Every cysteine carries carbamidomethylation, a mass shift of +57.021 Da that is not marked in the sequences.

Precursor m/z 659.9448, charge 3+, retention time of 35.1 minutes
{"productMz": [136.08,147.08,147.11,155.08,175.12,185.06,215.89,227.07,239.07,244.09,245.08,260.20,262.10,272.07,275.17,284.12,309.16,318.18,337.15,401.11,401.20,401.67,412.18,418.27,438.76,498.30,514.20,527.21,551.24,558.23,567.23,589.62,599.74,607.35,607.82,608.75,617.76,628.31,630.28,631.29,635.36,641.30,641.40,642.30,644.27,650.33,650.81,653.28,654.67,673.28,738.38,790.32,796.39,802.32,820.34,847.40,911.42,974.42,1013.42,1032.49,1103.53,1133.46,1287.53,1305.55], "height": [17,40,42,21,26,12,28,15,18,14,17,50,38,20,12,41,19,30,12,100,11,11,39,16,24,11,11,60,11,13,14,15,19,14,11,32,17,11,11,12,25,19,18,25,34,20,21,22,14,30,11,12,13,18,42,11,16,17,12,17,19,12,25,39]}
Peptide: EFHHGPDPTDTAPGEQDQ
How sure: strong
Elemental formula: C83H116N24O33
Monoisotopic mass: 1976.8137 Da
Mass error: -0.6 ppm
Intensity explained: 40%
Protein match: Endoplasmic reticulum resident protein 44 (Erp44, Q9D1Q6)
Position in protein: 359-376
Organism: Mus musculus
Precursor neutral mass: 1976.813 Da
Stretches of unproven order: E1-H4, G5-D7, P8-D10, P13-Q16
Fragment matches: y1 = 147.08; y2-H2O = 244.09; y2-NH3 = 245.08; y2 = 262.10; int(PGE) = 284.12; b7-H2O++ = 401.67; int(PGEQ) = 412.18; int(PGEQD) = 527.21; b4 = 551.24; b10-H2O++ = 558.23; b10++ = 567.23; b11-H2O++ = 608.75; b11++ = 617.76; b12-H2O++ = 644.27; b12++ = 653.28; y6 = 673.28; b7-H2O = 802.32; b7 = 820.34; b10 = 1133.46; b12-H2O = 1287.53; b12 = 1305.55

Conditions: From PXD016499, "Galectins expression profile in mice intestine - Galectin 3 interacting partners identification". Biological source: Mus musculus. The sample: strain: C57BL/6; material: jejunum enterocytes. Digestion was done with trypsin. The method of fragmentation was HCD.